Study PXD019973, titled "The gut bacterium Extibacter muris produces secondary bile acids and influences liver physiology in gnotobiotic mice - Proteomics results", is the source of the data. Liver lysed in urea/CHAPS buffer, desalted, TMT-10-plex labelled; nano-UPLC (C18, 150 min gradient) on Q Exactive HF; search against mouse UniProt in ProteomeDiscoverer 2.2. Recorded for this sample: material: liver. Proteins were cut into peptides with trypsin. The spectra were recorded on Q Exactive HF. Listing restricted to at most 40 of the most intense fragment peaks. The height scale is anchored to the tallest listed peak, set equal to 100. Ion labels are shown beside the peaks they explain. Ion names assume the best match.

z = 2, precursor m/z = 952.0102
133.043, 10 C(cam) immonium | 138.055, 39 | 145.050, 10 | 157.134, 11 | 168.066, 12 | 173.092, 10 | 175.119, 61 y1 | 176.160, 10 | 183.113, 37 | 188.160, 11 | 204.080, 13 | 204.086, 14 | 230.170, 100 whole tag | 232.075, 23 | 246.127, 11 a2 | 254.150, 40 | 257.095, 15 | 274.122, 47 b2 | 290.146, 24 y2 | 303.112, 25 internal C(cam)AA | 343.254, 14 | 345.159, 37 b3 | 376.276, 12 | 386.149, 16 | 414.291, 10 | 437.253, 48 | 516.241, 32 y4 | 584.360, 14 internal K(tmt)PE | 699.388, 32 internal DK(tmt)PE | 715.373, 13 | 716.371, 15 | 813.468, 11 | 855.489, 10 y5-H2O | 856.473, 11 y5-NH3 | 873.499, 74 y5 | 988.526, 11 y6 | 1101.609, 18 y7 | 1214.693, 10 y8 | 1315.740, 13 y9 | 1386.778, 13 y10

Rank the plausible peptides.
LC(cam)AATATILDK(tmt)PEDR
P(correct): 99%
Could also be: none

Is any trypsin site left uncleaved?
None present.

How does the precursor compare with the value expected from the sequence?
The calculated m/z equals 952.0115; accordingly, the error equals -1.3 ppm.